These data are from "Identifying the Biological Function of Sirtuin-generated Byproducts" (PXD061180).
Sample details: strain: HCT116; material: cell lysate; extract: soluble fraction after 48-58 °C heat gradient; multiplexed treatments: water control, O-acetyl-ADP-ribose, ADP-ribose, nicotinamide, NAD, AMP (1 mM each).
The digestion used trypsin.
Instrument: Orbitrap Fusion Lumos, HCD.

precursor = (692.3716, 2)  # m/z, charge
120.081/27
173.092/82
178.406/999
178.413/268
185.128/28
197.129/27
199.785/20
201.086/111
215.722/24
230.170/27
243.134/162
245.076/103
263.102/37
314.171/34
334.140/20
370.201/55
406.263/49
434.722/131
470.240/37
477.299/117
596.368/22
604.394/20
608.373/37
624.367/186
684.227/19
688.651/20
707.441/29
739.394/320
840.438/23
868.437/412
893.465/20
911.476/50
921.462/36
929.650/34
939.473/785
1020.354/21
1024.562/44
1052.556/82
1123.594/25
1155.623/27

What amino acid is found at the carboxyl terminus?
Leucine or isoleucine, symbol L/I.

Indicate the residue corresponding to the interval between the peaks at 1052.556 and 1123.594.
The gap is 71.038, which matches alanine (A), residue mass 71.037.

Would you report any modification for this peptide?
Modified: yes (a TMTpro tag on the N-terminus).

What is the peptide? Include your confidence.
{"[TMTpro]-TAFDEAIAEL": "99%"}

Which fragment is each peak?
406.263 (b1) | 477.299 (b2) | 624.367 (b3) | 739.394 (b4) | 868.437 (b5) | 939.473 (b6) | 1052.556 (b7) | 1123.594 (b8) | 243.134 (y2-H2O) | 314.171 (y3-H2O) | 921.462 (b6-H2O) | 596.368 (a3) | 840.438 (a5) | 911.476 (a6) | 1024.562 (a7) | 173.092 (int EA-CO) | 185.128 (int AI) | 201.086 (int EA) | 245.076 (int DE) | 263.102 (int FD) | 334.140 (int AFD) | 120.081 (imm F)

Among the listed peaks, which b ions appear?
b1, b2, b3, b4, b5, b6, b7 and b8.

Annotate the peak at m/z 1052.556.
For m/z 1052.556, the assignment is b7: the first 7 residues (TAFDEAI), charge 1+.

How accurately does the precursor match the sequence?
Against the calculated m/z of 692.3700, the error is +2.3 ppm.

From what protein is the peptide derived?
14-3-3 protein beta/alpha (YWHAB, P31946), residues 196 to 205; it is shared, with other genes numbering 2.